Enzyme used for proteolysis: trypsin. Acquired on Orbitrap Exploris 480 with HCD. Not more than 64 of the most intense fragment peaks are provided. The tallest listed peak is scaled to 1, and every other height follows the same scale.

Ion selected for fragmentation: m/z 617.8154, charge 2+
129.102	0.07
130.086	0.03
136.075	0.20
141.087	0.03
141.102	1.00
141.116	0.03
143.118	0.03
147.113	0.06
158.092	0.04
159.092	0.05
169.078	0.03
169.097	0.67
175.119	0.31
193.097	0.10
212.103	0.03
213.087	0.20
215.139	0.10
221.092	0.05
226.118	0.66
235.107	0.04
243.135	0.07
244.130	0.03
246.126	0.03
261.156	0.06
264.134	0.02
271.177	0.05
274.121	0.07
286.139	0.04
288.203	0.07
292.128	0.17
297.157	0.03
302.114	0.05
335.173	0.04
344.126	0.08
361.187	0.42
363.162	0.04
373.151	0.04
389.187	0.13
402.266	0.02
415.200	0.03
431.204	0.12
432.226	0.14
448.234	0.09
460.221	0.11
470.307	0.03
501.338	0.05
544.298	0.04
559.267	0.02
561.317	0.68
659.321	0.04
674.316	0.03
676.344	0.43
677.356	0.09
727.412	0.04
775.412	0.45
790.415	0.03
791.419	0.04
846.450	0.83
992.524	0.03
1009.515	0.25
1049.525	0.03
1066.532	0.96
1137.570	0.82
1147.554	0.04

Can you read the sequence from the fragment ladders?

Given a precursor m/z of 617.8154 and a charge of 2+, the neutral mass equals 1233.616 Da.

y series, C-terminal end first, starting from the mass of water plus a proton (19.018):
y1 175.119: +156.101 = R
y2 288.203: +113.084 = L/I
y3 448.234: +160.031 = C(+57.02)
y4 561.317: +113.083 = L/I
y5 676.344: +115.027 = D
y6 775.412: +99.068 = V
y7 846.450: +71.038 = A
y8 1009.515: +163.065 = Y
y9 1066.532: +57.017 = G
y10 1137.570: +71.038 = A
Difference between MH+ and the last y ion: 97.05 = P

b series from the N-terminal end, starting value H+ (1.007):
b2 169.097: +168.090 = a gap, perhaps A + P
b3 226.118: +57.021 = G
b5 460.221: +234.103 = a gap, perhaps A + Y, or F + S, or H + P
b7 674.316: +214.095 = a gap, perhaps D + V

The spectrum is assigned to PAGYAVDLC[+57.0215]LR, calculated mass 1233.618 Da. The mass differences alone cannot distinguish L from I.

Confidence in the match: almost certain, 99%
Interpreted peaks:
136.08	Y immonium
141.10	a2
158.09	y1-NH3
169.10	b2
175.12	y1
193.10	internal GY-CO
221.09	internal GY
226.12	b3
235.11	internal YA
246.13	internal LC[+57.0215]-CO
271.18	y2-NH3
274.12	internal LC[+57.0215]
286.14	internal AVD
288.20	y2
292.13	internal AGY
431.20	y3-NH3
432.23	a5
448.23	y3
460.22	b5
561.32	y4
659.32	y5-NH3
674.32	b7
676.34	y5
775.41	y6
846.45	y7
1009.52	y8
1066.53	y9
1137.57	y10